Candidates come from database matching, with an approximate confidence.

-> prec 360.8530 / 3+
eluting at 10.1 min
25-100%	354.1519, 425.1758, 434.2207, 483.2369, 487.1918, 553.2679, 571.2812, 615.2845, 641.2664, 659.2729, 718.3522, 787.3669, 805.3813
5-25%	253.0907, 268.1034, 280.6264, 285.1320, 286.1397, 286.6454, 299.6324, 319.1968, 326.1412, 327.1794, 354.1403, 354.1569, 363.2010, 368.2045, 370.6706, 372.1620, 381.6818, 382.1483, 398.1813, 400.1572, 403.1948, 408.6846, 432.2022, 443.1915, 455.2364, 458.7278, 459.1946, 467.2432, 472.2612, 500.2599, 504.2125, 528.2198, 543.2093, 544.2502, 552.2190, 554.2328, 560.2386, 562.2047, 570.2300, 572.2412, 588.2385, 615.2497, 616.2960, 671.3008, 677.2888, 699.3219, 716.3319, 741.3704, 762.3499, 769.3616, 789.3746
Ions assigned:
319.1968 → y3+
434.2207 → y4+
571.2812 → y5+
286.1397 → y5++
718.3522 → y6+
805.3813 → y7+
403.1948 → y7++
467.2432 → y8++
363.2010 → b3+
762.3499 → b6+
381.6818 → b6++
432.2022 → b7++
553.2679 → y5-H2O+
787.3669 → y7-H2O+
458.7278 → b8-H2O++
354.1403 → HDT internal
400.1572 → FHD internal
425.1758 → HDTA internal
487.1918 → SFHD internal
500.2599 → KSFH internal
Potential peptides:
1. FKSFHDTAK (prob. 0.99)
Modified residues: none
Calculated mass: 1079.5400 Da
Error: -2.6 ppm
Matched intensity: 49%
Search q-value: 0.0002
Source protein: Minor tail protein (25, Q9B096)
Precursor neutral mass: 1079.537 Da
Residues the ladder does not order: A8-K9

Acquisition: The sample comes from Mycobacterium phage Bxb1. The sample: material: purified phage particles; extract: SDS lysate, S-trap tryptic digest. The proteins underwent trypsin digestion. The mass spectrometer was timsTOF Pro 2.